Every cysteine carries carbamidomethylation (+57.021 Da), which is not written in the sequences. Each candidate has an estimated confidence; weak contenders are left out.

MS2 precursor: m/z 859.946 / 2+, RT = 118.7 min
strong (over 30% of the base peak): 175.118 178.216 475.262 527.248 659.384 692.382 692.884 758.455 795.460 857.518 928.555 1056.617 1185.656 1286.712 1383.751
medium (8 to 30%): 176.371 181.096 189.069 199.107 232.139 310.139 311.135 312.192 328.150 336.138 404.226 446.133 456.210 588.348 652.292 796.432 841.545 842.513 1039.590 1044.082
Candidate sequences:
  MGFPTEQAVVALAATGR (very strong)
Elemental formula: C75H123N21O23S | Calculated monoisotopic mass: 1717.8821 Da | Intensity explained: 81% | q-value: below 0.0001 | Protein's organism: Homo sapiens | Stretches of unproven order: M1-G2, A14-T15
Peak annotations:
- y1, 175.118
- int(PT-18), 181.096
- b2, 189.069
- int(PT), 199.107
- y2, 232.139
- int(PTE-18), 310.139
- int(PTE), 328.150
- b3, 336.138
- y4, 404.226
- int(PTEQ), 456.210
- y5, 475.262
- int(PTEQA), 527.248
- y6, 588.348
- y7, 659.384
- y14^2+, 692.382
- y14^2+ M+1, 692.884
- y8, 758.455
- y9, 857.518
- y10, 928.555
- y11-17, 1039.590
- y11, 1056.617
- y12, 1185.656
- y13, 1286.712
- y14, 1383.751

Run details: Organism of origin: Homo sapiens. Digestion: trypsin. Tandem mass spectra were obtained on Orbitrap Fusion Lumos.